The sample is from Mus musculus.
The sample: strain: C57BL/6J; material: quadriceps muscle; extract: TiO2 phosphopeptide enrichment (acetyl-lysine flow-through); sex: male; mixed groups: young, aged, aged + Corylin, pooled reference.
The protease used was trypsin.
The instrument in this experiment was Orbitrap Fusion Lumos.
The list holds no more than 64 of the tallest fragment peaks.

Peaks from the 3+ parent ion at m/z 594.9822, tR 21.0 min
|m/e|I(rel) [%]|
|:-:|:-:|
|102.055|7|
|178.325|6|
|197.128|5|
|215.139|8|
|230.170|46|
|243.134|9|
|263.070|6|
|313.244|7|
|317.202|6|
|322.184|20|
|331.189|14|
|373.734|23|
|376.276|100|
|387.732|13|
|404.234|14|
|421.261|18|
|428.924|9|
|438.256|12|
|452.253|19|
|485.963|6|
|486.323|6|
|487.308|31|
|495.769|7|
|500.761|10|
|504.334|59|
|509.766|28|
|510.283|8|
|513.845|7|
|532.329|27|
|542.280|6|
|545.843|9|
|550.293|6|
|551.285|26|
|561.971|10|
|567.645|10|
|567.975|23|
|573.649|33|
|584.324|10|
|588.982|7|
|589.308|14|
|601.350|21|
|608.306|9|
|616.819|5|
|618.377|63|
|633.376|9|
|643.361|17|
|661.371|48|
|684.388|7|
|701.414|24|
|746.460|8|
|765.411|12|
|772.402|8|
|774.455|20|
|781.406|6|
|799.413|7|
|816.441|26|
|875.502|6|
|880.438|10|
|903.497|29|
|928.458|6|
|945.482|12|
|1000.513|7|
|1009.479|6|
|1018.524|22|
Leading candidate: SSK[TMT6plex]ELEDM[Oxidation]NQK[TMT6plex]
Match probability: 99%
Alternative assignments: -
Mods: a TMT 6/10/11-plex tag on K3, oxidation on M8 and a TMT 6/10/11-plex tag on K11 | Monoisotopic mass: 1781.9235 Da | Explained intensity: 74% | Bonds covered: 8 of 10 | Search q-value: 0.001 | Protein's organism: Mus musculus | Precursor neutral mass: 1781.925 Da | Order not shown by the fragments: S1-K3
Interpreted peaks:
- 102.055: Imm-E
- 215.139: int EL-CO
- 230.170: cleaved tag
- 243.134: int EL
- 263.070: int DM[Oxidation]
- 322.184: b4-H2O^2
- 331.189: b4^2
- 376.276: y1
- 387.732: b5^2
- 452.253: b6^2
- 486.323: y2-H2O
- 487.308: y2-NH3
- 500.761: b7-H2O^2
- 504.334: y2
- 509.766: b7^2
- 532.329: b3
- 573.649: precursor-CH4SO^3
- 588.982: precursor-H2O^3
- 589.308: precursor-NH3^3
- 601.350: y3-NH3
- 618.377: y3
- 633.376: a4
- 643.361: b4-H2O
- 661.371: b4
- 701.414: y4-CH4SO
- 746.460: a5
- 765.411: y4
- 774.455: b5
- 816.441: y5-CH4SO
- 875.502: a6
- 880.438: y5
- 903.497: b6
- 945.482: y6-CH4SO
- 1000.513: b7-H2O
- 1009.479: y6
- 1018.524: b7